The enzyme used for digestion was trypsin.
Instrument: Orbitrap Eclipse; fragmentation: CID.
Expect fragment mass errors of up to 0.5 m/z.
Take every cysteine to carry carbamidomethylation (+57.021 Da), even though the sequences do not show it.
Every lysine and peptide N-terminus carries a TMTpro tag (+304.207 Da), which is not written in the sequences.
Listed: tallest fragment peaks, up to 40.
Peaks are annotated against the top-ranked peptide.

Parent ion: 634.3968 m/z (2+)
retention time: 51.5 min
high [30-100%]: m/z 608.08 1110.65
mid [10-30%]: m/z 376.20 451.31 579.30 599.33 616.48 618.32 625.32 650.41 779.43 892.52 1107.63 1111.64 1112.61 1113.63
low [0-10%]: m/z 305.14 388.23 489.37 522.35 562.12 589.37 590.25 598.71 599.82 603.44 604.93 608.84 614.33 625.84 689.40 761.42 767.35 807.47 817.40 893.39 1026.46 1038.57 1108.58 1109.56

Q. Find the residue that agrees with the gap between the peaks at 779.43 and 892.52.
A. The difference is 113.09, which corresponds to leucine or isoleucine (L/I), residue mass 113.08.

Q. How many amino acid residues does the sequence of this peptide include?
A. 7 residues.

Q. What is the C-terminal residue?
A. That is lysine (K).

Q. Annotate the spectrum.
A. 451.31: y1+ +K, 522.35: y2+ +A, 579.30: y3+ +G, 650.41: y4+ +A, 779.43: y5+ +E, 892.52: y6+ +L, 376.20: b1+ +A, 489.37: b2+ +L, 618.32: b3+ +E, 689.40: b4+ +A, 817.40: b6+ +GA, 761.42: y5-H2O+, 625.32: p-H2O++, 893.39: y6+ isotope

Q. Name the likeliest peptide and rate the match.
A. ALEAGAK
Conf.: near certain, 99%

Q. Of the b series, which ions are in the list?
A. b1, b2, b3, b4 and b6.

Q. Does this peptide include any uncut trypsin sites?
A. Zero missed sites.

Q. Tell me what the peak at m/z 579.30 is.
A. m/z 579.30: y3+, the last 3 residues (GAK), charge 1+.

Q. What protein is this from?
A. 5-carboxymethyl-2-hydroxymuconate semialdehyde dehydrogenase (KY5_2590c, A0A291Q7U1), residues 360 to 366.